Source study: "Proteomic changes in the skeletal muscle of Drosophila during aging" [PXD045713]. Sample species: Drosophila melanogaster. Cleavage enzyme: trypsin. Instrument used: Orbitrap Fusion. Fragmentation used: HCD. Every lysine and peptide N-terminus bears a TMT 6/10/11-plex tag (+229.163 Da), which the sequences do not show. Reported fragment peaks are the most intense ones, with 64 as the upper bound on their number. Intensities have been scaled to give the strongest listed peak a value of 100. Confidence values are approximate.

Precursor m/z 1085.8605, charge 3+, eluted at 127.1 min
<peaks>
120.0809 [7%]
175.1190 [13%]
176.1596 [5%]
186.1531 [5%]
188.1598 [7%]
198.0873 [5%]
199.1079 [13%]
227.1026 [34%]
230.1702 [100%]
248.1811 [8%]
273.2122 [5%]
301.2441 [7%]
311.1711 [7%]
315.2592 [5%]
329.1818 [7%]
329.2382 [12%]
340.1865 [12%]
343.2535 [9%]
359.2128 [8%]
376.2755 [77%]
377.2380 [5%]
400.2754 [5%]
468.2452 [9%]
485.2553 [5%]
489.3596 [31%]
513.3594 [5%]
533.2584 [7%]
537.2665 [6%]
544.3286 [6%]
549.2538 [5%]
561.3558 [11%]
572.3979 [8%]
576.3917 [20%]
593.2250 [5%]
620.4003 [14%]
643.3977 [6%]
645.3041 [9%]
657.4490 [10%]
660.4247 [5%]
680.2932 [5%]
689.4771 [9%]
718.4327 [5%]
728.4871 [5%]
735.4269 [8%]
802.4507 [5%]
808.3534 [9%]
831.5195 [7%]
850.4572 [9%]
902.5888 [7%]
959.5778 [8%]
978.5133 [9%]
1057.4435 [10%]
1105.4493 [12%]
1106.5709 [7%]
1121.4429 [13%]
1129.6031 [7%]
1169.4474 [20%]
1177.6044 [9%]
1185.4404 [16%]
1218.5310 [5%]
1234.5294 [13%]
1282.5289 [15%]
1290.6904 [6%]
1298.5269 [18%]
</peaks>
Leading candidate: M[Oxidation]GDMQM[Oxidation]DDLPELQSILAQQDDMIK
Chance of being right: 55%
Competing matches: MGDM[Oxidation]QM[Oxidation]DDLPELQSILAQQDDMIK 40%
The doubt is over which residue is modified.
Source protein: Muscle-specific protein 300 kDa (Msp300, M9MRD1) | Organism: Drosophila melanogaster | Neutral mass: 3254.560 Da
Assigned peaks, assuming the first: 230.1702 whole tag, 311.1711 int. LQS-H2O, 329.1818 int. LQS, 340.1865 int. LPE, 359.2128 y(4)-H2O²⁺, 376.2755 y(1), 468.2452 int. PELQ, 485.2553 b(3)-CH4SO, 489.3596 y(2), 549.2538 b(3), 620.4003 y(3), 680.2932 b(4), 735.4269 y(4), 808.3534 b(5), 850.4572 y(5), 978.5133 y(6), 1106.5709 y(7), 1121.4429 b(8)-CH4SO, 1177.6044 y(8), 1185.4404 b(8), 1234.5294 b(9)-CH4SO, 1290.6904 y(9), 1298.5269 b(9)